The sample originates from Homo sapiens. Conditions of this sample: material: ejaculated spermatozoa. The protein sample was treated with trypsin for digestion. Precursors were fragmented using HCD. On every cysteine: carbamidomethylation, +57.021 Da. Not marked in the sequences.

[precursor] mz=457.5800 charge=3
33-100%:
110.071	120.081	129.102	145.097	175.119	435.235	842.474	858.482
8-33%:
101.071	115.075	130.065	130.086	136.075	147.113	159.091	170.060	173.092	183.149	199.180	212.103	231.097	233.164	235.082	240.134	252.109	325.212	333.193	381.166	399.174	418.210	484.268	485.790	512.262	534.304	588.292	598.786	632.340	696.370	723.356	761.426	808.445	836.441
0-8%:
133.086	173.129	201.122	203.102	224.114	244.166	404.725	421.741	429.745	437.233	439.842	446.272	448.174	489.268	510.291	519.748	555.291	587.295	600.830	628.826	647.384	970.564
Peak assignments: imm. H 110.071, imm. F 120.081, imm. Y 136.075, y1+ 175.119, int PN 212.103, int NH-CO 224.114, a2+ 233.164, int NH 252.109, int FNH 399.174, y3-NH3+ 418.210, y7++ 429.745, y3+ 435.235, a4+ 484.268, b4+ 512.262, y4+ 534.304, y9++ 555.291, y10++ 628.826, y5+ 647.384, b6+ 723.356, y6+ 761.426, a7+ 808.445, b7+ 836.441, y7+ 858.482
Best candidate: LFNHPNIVPYR isolated at M+1
Confidence in the match: probable
Modified residues: none; Calculated mass: 1368.7303 Da; Matched intensity: 50%; Bond coverage: 8 of 10; Source protein: STE20-related kinase adapter protein alpha (STRADA, Q7RTN6); Position in protein: 124-134; Order not fixed by the main ion series: N3-H4, P9-Y10